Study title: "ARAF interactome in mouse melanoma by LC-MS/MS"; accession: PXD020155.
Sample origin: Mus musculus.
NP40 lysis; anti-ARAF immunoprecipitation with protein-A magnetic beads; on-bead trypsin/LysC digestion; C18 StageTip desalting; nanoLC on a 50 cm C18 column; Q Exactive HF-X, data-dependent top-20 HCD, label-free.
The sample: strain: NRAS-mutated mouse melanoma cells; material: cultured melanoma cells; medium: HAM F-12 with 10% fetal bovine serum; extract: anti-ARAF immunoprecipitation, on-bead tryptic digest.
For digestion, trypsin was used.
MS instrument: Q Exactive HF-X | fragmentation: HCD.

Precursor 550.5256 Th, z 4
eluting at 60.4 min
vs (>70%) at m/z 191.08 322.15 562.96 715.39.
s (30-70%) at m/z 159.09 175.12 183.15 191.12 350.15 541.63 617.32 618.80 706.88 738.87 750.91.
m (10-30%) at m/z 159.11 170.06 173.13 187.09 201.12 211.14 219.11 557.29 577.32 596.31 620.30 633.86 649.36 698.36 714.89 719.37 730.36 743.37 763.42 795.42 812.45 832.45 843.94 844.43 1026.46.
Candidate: YWYPIDM[Oxidation]LERPPAGYRR - probable
PTMs: oxidation on M7
Formula: C102H147N27O26S
Monoisotopic mass: 2198.0731 Da
Precursor mass error: +0.1 ppm
Bonds covered: 5 of 16
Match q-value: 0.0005
Protein match: HECT domain E3 ubiquitin protein ligase 4 (Hectd4, E9Q2E4)
Residues the ladder does not order: Y1-W2, D6-R16
Peak identities: 159.09 [imm(W)]; 175.12 [y(1)+]; 322.15 [a(2)+]; 350.15 [b(2)+]; 562.96 [y(14)+++]; 617.32 [y(15)+++]; 706.88 [y(12)-CH4SO++]; 730.36 [y(12)-NH3++]; 738.87 [y(12)++]; 763.42 [y(13)-CH4SO++]; 795.42 [y(13)++]; 843.94 [y(14)++]